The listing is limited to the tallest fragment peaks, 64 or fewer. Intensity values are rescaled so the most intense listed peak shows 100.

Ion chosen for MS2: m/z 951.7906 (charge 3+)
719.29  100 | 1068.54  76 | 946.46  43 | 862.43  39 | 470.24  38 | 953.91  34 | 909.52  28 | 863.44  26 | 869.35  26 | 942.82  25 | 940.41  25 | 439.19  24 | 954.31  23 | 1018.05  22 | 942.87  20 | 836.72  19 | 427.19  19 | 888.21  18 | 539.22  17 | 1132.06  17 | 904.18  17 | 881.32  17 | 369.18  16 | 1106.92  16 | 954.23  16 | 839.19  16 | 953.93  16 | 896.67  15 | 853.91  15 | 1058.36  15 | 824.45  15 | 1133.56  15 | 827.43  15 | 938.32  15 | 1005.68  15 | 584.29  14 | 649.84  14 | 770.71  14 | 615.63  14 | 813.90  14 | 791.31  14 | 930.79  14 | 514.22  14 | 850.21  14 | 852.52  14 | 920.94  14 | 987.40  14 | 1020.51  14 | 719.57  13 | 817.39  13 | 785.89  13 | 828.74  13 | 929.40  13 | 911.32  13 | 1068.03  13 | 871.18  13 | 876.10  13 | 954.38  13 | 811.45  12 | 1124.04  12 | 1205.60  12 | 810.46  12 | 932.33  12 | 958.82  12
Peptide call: VEGSSMQPSLNPGGSQSSDVVLLNHWK
Confidence in the match: 0.85
Close rivals: something unlisted, probability 0.15
PTMs: none; Monoisotopic mass: 2852.3763 Da; Matched intensity: 23%; Bonds covered: 8 of 26
Identified fragments:
- 470.24: y3
- 584.29: y4
- 719.29: b7
- 810.46: y6
- 813.90: y15 2+
- 853.91: y16-NH3 2+
- 862.43: y16 2+
- 909.52: y7
- 1068.03: y20 2+
- 1132.06: y21 2+

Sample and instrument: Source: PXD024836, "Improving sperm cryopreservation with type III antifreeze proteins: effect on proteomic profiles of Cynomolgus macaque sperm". Recorded for this sample: organism: Macaca fascicularis; material: sperm. The digest was prepared with trypsin. The peptides were measured on timsTOF Pro.